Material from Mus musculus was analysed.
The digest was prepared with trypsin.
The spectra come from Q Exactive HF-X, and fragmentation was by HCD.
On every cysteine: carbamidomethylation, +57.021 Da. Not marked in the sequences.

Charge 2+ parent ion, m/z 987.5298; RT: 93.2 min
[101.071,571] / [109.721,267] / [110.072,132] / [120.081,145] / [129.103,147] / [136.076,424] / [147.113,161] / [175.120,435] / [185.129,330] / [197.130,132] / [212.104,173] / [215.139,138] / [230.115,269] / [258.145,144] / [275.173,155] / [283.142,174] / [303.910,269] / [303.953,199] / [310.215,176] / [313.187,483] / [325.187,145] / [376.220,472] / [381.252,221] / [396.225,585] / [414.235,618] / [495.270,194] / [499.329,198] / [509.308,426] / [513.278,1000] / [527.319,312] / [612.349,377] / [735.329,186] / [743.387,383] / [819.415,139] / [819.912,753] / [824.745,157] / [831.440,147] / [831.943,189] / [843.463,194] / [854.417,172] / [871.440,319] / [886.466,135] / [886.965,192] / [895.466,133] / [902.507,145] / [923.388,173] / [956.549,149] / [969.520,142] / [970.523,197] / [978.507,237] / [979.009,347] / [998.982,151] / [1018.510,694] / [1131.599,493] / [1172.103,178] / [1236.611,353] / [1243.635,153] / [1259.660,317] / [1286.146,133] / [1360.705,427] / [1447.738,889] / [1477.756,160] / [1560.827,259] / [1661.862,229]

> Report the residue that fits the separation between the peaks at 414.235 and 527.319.
Gap: 113.084 | Match: leucine or isoleucine (L/I) | Residue mass: 113.084

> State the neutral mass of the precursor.
(m/z − 1.00728) × 2 = 1973.045 Da.

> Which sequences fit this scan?
LAQTLSTQLFQMVHTQK
Confidence in the match: firm, 99%

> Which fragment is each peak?
y1 +K (147.113), y2 +Q (275.173), y3 +T (376.220), y4 +H (513.278), y5 +V (612.349), y6 +M (743.387), y7 +Q (871.440), y8 +F (1018.510), y9 +L (1131.599), y10 +Q (1259.660), y11 +T (1360.705), y12 +S (1447.738), y13 +L (1560.827), y14 +T (1661.862), y14++ (831.440), y15++ +Q (895.466), b2 +LA (185.129), b3 +Q (313.187), b4 +T (414.235), b5 +L (527.319), b8 +STQ (843.463), b9 +L (956.549), y1-H2O (129.103), y2-NH3 (258.145), y4-H2O (495.270), y7-NH3 (854.417), y15-H2O++ (886.466), y15-NH3++ (886.965), b4-H2O (396.225), b5-H2O (509.308), precursor-NH3++ (979.009), internal TL-H2O (197.130), internal QT-H2O (212.104), internal TL (215.139), internal QT (230.115), imm Q (101.071), imm H (110.072), imm F (120.081), y14++ isotope (831.943)

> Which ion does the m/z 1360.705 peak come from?
The ion at m/z 1360.705 is y11, corresponding to the last 11 residues (TQLFQMVHTQK), charge 1+.

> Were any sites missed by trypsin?
Count: 0.

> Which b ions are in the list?
b2, b3, b4, b5, b8 and b9.